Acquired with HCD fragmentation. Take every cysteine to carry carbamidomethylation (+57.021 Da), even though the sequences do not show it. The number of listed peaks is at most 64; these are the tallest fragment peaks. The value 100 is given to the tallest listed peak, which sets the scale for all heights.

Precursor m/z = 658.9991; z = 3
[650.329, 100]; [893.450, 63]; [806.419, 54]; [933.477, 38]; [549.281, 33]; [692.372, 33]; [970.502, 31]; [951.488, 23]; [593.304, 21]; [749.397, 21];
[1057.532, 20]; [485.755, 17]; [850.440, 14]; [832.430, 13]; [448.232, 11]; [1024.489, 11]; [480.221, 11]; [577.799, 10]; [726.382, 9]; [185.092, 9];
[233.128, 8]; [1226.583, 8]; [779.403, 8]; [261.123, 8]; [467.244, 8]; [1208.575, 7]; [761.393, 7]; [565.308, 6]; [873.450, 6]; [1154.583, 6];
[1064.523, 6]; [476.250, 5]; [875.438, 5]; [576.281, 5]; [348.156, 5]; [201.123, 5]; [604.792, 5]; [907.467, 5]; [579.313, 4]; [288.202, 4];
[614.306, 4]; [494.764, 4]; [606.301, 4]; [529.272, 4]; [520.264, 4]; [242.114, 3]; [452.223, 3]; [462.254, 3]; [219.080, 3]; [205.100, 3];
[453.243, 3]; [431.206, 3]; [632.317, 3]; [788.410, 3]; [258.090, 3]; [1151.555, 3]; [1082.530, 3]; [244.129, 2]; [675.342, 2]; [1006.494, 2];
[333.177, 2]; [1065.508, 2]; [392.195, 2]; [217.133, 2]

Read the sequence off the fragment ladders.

Precursor (3+) at m/z 658.9991: neutral mass 1973.975 Da.

Beginning at water plus a proton (19.018), read the y ions from the C-terminus:
y2 288.202: +269.184 = a gap consistent with L/I + R
y3 448.232: +160.030 = C(+57.02)
y4 549.281: +101.049 = T
y5 650.329: +101.048 = T
y6 749.397: +99.068 = V
y7 806.419: +57.022 = G
y8 893.450: +87.031 = S
y9 1024.489: +131.039 = M
Last y -> MH+ (whole peptide): 950.49 = an unread stretch

b series (read from the N-terminus; start 1.007, a proton):
b(n) 480.221: +479.214 = an unread stretch
b(n) 593.304: +113.083 = L/I
b(n) 692.372: +99.068 = V
b(n) 779.403: +87.031 = S
b(n) 850.440: +71.037 = A
b(n) 951.488: +101.048 = T
b(n) 1082.530: +131.042 = M
b(n) 1226.583: +144.053 = a gap consistent with G + S

These singly charged ions give only part of the sequence: [479.214]LVSATMSGVTTC[269.184]. I and L are not distinguished.

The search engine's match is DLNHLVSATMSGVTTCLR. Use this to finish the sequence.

- DLNH: calculated 479.213, observed 479.214
- LR: calculated 269.185, observed 269.184
The peptide's calculated mass is 1973.966 Da.

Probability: 99%
Assigned peaks: 288.20 is y2 | 448.23 is y3 | 549.28 is y4 | 650.33 is y5 | 749.40 is y6 | 806.42 is y7 | 893.45 is y8 | 1024.49 is y9 | 480.22 is b4 | 593.30 is b5 | 692.37 is b6 | 779.40 is b7 | 850.44 is b8 | 951.49 is b9 | 476.25 is b9++ | 1082.53 is b10 | 1226.58 is b12 | 431.21 is y3-NH3 | 632.32 is y5-H2O | 788.41 is y7-H2O | 875.44 is y8-H2O | 576.28 is b5-NH3 | 675.34 is b6-NH3 | 761.39 is b7-H2O | 832.43 is b8-H2O | 933.48 is b9-H2O | 467.24 is b9-H2O++ | 1064.52 is b10-H2O | 1065.51 is b10-NH3 | 1151.56 is b11-H2O | 1208.58 is b12-H2O | 604.79 is b12-H2O++ | 201.12 is a2 | 452.22 is a4 | 565.31 is a5 | 219.08 is MS internal | 244.13 is SGV internal